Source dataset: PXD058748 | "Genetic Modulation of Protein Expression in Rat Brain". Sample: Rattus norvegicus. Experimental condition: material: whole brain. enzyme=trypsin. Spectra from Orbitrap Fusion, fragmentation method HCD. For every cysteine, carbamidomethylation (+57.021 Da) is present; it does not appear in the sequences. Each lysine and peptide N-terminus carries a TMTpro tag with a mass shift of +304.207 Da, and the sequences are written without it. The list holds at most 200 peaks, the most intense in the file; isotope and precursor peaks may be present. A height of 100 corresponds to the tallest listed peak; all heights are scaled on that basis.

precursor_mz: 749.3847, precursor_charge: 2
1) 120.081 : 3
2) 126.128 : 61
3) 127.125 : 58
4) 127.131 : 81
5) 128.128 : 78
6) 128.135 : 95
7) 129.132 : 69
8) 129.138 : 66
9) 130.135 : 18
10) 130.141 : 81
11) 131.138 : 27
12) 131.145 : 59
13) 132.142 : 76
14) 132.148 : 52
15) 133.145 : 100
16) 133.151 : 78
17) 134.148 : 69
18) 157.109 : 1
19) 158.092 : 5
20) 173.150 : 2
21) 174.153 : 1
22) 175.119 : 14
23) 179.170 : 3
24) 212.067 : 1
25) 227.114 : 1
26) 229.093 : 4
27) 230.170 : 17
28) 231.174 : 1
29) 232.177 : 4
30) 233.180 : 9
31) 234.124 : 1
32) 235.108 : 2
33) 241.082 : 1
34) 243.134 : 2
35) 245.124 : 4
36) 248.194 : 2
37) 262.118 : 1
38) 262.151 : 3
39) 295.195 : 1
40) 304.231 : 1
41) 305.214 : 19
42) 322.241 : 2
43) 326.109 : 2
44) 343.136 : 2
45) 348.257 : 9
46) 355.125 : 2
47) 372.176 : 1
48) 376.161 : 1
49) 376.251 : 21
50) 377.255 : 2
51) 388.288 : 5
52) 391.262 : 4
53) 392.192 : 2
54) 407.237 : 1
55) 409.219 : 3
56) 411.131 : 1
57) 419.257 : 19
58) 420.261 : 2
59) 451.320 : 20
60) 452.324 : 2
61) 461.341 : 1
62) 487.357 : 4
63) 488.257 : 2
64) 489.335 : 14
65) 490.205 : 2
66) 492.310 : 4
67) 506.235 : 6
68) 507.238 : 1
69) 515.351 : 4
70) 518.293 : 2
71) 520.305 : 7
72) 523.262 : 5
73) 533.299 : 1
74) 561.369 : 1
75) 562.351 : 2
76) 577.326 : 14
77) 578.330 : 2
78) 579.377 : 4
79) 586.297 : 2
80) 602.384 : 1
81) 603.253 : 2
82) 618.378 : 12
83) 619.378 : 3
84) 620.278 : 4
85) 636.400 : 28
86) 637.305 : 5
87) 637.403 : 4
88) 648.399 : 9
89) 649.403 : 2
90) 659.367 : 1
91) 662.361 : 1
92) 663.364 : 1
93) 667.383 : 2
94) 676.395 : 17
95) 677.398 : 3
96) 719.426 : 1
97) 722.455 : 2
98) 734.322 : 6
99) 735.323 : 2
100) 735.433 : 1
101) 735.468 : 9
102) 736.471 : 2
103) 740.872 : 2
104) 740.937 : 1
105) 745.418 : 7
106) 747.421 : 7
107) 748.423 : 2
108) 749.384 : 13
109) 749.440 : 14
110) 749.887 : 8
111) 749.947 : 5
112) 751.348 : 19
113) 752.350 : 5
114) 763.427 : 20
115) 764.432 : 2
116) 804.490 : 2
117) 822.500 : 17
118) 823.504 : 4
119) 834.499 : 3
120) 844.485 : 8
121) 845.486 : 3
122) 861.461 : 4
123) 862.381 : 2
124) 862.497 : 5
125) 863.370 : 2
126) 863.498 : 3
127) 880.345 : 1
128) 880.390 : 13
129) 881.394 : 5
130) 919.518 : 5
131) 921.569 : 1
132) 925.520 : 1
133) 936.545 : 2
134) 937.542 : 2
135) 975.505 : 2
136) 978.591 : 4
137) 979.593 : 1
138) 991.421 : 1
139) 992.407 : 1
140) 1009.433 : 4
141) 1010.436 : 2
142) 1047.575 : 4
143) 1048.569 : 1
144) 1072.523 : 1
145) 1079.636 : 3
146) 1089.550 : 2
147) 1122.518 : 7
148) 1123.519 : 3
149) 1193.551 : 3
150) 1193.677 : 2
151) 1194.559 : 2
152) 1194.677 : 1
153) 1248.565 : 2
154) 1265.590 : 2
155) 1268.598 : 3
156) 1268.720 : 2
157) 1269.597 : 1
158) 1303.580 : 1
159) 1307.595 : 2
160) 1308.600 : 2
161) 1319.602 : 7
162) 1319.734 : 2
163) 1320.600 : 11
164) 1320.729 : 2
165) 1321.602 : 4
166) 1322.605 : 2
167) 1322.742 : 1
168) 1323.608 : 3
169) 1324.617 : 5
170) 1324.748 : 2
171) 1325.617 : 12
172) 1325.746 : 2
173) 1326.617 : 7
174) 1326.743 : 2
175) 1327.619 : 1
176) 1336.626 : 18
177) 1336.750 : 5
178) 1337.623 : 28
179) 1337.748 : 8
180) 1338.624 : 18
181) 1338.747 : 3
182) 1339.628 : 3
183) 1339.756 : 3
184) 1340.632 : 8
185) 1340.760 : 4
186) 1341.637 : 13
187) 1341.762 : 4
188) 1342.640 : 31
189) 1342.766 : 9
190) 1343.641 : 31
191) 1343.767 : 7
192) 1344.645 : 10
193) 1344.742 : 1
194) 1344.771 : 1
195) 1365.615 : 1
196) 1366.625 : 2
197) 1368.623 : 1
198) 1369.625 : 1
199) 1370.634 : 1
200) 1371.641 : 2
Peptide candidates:
#1 ALEENNNFSR, confident, 99%
Formula: C57[13C]7H101N17[15N]2O22 | Monoisotopic mass: 1496.7544 Da | Precursor error: +0.3 ppm | Intensity explained: 66% | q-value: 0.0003 | From protein: Stathmin-3 (Stmn3, A0A0G2K8P5) | Residues: 165-174 | Protein's organism: Rattus norvegicus | Neutral mass: 1496.755 Da
Fragment assignments:
mz,ion
175.119,y1 +R
262.151,y2 +S
409.219,y3 +F
523.262,y4 +N
637.305,y5 +N
751.348,y6 +N
880.390,y7 +E
1009.433,y8 +E
1122.518,y9 +L
376.251,b1 +A
489.335,b2 +L
618.378,b3 +E
747.421,b4 +E
861.461,b5 +N
975.505,b6 +N
1089.550,b7 +N
157.109,y1-H2O
158.092,y1-NH3
245.124,y2-NH3
392.192,y3-NH3
506.235,y4-NH3
620.278,y5-NH3
734.322,y6-NH3
862.381,y7-H2O
863.370,y7-NH3
991.421,y8-H2O
992.407,y8-NH3
1072.523,b7-NH3
348.257,a1
461.341,a2
719.426,a4
740.872,p-NH3 2+
749.384,p 2+
343.136,int. NNN
372.176,int. LEE
376.161,int. NNF
490.205,int. NNNF
120.081,Imm-F
305.214,whole tag
126.128,reporter ion
127.125,reporter ion
127.131,reporter ion
128.128,reporter ion
128.135,reporter ion
129.132,reporter ion
129.138,reporter ion
130.135,reporter ion
130.141,reporter ion
131.138,reporter ion
131.145,reporter ion
132.142,reporter ion
132.148,reporter ion
133.145,reporter ion
133.151,reporter ion
134.148,reporter ion
377.255,b1 M+1
507.238,y4-NH3 M+1
619.378,b3 M+1
735.323,y6-NH3 M+1
748.423,b4 M+1
749.887,p 2+ M+1
752.350,y6 M+1
881.394,y7 M+1
1010.436,y8 M+1
1123.519,y9 M+1
Likely co-fragmented peptide: NTGVSVGQK (2+, m/z 749.45): y1 451.320, b2 520.305, b3 577.326, y2 579.377, y3 636.400, b4 676.395, y4 735.468, b5 763.427, y5 822.500, b6 862.497, b7 919.518, y6 921.569, y7 978.591, b8 1047.575, y8 1079.636